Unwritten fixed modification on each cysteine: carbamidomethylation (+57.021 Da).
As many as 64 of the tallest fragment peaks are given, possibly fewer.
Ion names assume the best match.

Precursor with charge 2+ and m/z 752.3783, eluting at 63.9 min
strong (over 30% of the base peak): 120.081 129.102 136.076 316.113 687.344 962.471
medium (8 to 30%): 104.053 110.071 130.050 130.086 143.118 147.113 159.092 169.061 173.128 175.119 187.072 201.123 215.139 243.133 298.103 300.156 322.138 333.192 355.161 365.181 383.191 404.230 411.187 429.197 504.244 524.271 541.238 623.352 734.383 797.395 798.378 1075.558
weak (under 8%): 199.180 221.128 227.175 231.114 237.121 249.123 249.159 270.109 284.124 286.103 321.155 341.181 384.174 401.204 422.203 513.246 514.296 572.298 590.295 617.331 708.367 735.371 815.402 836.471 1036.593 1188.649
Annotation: Imm-F = 120.081; y1-H2O = 129.102; y1-NH3 = 130.086; y1 = 147.113; Imm-W = 159.092; b2-H2O = 169.061; b2 = 187.072; LL-CO internal = 199.180; EL-CO internal = 215.139; LL internal = 227.175; EL internal = 243.133; PGE internal = 284.124; b3-H2O = 298.103; GEL internal = 300.156; b3 = 316.113; y2 = 333.192; PGEA internal = 355.161; a4 = 401.204; y3 = 404.230; b4-H2O = 411.187; b4 = 429.197; b5-H2O = 524.271; PGEAW internal = 541.238; y5 = 590.295; y6 = 687.344; y7-H2O = 797.395; y7-NH3 = 798.378; y7 = 815.402; y8 = 962.471; y9 = 1075.558; y10 = 1188.649
Top hit: EGELLFQPGEAWK
Confidence: secure
Could also be: none close
Molecular formula: C70H102N16O21; Calculated mass: 1502.7405 Da; Explained intensity: 62%; Bond coverage: 10 of 12; Source protein: Integrin beta-4 (ITGB4, P16144); Taxon: Homo sapiens; Residues whose order the peaks leave open: E1-G2, G9-E10

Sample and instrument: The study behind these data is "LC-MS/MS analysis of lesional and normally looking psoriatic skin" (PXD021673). The sample is from Homo sapiens. The digest was prepared with trypsin. Instrument: Q Exactive; fragmentation: HCD.